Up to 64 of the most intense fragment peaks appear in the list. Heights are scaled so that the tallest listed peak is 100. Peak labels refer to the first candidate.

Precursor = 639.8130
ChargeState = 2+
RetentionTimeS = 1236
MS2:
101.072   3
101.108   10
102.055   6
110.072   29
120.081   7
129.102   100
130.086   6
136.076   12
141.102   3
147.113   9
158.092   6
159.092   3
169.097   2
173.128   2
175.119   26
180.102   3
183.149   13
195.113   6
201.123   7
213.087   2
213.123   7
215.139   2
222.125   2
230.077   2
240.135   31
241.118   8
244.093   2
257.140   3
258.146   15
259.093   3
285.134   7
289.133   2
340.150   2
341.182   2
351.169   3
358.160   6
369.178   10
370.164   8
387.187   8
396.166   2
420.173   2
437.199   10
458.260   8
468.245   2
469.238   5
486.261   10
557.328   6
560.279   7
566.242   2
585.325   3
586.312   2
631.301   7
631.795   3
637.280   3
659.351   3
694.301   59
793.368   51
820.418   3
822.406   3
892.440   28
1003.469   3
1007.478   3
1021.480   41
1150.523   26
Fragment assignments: y1 = 175.12, y3 = 437.20, y4 = 566.24, y5 = 637.28, y6 = 694.30, y7 = 793.37, y8 = 892.44, y9 = 1021.48, y10 = 1150.52, b2 = 258.15, b3 = 387.19, b4 = 486.26, b5 = 585.33, y1-NH3 = 158.09, y2-NH3 = 289.13, y3-NH3 = 420.17, y9-H2O = 1003.47, b2-H2O = 240.14, b2-NH3 = 241.12, b3-H2O = 369.18, b3-NH3 = 370.16, b4-H2O = 468.25, a1 = 101.11, a4 = 458.26, a5 = 557.33, p-NH3²⁺ = 631.30, internal-EE = 259.09, internal-EEV-H2O = 340.15, internal-EEV = 358.16, imm(E) = 102.06
Leading candidate: KEEVVGAEMMR
Certainty: almost certain
Calculated mass: 1277.6108 Da; Mass error: +0.5 ppm; Cleavages seen: 9 of 10; Neutral mass: 1277.611 Da; Order not fixed by the main ion series: none

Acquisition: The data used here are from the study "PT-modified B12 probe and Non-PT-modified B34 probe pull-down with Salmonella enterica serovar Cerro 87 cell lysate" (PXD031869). organism=Salmonella enterica subsp. enterica serovar Cerro. Sample details: strain: Cerro 87; material: cell lysate pull-down; medium: LB; treatment: PT-modified DNA probe B12 pull-down. Proteins were digested with trypsin. The mass spectrometer used for acquisition was Q Exactive.